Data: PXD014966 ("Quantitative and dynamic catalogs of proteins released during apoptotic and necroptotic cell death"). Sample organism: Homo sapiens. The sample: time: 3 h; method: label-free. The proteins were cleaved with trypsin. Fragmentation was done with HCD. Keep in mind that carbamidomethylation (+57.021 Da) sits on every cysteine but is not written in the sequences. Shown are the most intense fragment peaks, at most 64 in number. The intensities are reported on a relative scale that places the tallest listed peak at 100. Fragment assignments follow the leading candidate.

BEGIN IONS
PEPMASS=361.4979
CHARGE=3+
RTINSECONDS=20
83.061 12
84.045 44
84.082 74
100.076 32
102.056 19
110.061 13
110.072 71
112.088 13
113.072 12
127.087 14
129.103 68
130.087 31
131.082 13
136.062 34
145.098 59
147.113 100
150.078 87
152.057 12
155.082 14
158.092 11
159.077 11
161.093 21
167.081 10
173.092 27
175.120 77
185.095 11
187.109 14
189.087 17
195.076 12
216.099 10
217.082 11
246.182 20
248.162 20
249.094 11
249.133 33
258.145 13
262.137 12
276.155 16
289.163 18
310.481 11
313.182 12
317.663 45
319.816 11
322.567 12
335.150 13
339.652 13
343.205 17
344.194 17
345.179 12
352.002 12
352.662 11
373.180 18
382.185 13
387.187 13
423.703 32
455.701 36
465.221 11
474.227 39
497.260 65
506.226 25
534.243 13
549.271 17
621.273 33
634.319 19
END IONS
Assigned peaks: 175.120 y_1, 110.072 imm H, 497.260 y_4, 145.098 a_2, 317.663 y_5(2+), 84.045 imm E-H2O, 474.227 y_8-CH4SO(2+), 455.701 y_7(2+), 249.133 y_4(2+), 423.703 y_7-CH4SO(2+), 173.092 b_2, 506.226 y_8(2+), 102.056 imm E, 634.319 y_5, 373.180 y_6-H2O(2+), 289.163 y_2, 155.082 b_2-H2O, 112.088 imm R-NH3, 382.185 y_6(2+), 158.092 y_1-NH3
Shortlist:
1) ATM[+15.9949]EHHANR | near certain, 99%
Modifications: oxidation on M3 | Elemental formula: C42H67N17O15S | Share of listed intensity explained: 42% | Cleavages seen: 7 of 8 | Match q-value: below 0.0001 | Organism: Homo sapiens | Measured neutral mass: 1081.472 Da | Residues whose order the peaks leave open: H6-A7